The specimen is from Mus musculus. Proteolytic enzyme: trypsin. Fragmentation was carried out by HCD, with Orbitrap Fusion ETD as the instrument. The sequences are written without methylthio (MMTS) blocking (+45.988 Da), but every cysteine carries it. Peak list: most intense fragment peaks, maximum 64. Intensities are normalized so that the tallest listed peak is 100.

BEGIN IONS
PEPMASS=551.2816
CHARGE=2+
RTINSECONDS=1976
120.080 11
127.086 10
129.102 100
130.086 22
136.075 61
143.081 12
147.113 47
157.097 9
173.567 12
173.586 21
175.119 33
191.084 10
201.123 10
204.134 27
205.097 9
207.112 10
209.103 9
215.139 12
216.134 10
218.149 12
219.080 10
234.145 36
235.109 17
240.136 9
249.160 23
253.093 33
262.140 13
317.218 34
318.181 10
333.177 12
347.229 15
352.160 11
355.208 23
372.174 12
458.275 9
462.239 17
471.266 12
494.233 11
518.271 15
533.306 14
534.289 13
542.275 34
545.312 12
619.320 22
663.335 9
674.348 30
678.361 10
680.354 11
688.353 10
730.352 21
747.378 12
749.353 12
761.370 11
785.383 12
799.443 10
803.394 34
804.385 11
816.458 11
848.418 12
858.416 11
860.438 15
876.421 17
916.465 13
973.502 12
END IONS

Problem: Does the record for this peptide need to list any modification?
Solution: The answer is no.

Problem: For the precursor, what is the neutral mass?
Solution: 1100.549 Da. Working: subtract the proton mass 1.00728 from the m/z, then multiply by 2.

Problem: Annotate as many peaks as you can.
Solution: 175.119 y1 +R | 545.312 y4 +EQL | 674.348 y5 +E | 803.394 y6 +E | 916.465 y7 +L | 973.502 y8 +G | 785.383 y6-18 | 542.275 prec-18^2

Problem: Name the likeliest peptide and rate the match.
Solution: QGLEEEQLR
Conf.: 0.99

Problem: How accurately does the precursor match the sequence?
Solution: Referenced to the computed m/z of 551.2804, the error is +2.2 ppm.

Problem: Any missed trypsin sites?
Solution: No missed sites.

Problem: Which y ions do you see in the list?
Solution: y1, y4, y5, y6, y7 and y8.

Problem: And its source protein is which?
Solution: Trichohyalin (Tchh, A0A0B4J1F9), residues 1110 to 1118.